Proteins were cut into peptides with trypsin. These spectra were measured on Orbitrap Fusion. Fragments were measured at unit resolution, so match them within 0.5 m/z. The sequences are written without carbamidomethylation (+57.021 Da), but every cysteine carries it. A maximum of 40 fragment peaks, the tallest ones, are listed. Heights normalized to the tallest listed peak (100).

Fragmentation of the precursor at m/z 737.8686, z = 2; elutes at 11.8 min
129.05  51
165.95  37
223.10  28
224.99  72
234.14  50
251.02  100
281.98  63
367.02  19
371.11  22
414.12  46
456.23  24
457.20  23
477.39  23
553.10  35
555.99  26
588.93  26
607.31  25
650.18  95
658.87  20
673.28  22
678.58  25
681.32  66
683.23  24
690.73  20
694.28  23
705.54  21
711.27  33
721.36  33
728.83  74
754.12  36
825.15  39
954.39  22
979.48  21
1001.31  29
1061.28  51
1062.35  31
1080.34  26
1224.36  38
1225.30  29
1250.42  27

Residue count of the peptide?
14 residues in total.

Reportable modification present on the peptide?
No, there is none to report.

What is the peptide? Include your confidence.
SHGLTEEAPPPPSR
ID confidence: 0.99
Competing matches: n/a

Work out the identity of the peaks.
[(224.99, "b2+"), (281.98, "b3+"), (367.02, "a4+"), (456.23, "y4+"), (553.10, "y5+"), (607.31, "b12++"), (650.18, "y6+"), (694.28, "y13++"), (721.36, "y7+"), (728.83, "p-H2O++"), (754.12, "b7+"), (825.15, "b8+"), (979.48, "y9+"), (1001.31, "b10-H2O+"), (1080.34, "y10+"), (1250.42, "y12+")]